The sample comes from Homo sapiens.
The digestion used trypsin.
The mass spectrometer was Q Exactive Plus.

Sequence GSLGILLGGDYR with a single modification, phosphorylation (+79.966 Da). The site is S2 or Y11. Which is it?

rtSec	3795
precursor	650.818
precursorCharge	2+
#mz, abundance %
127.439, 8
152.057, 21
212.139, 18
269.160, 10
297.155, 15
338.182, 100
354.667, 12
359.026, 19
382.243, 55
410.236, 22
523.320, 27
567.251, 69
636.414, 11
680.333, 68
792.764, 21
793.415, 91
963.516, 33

Site assignment: S2 (GS(ph)LGILLGGDYR). It is S2, and not Y11, that fits y2 at 338.182, y5 at 567.251 and y7 at 793.415.

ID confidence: confident
Matched peaks:
297.155 b4-H3PO4
338.182 y2
410.236 b5-H3PO4
523.320 b6-H3PO4
567.251 y5
636.414 b7-H3PO4
680.333 y6
793.415 y7
963.516 y9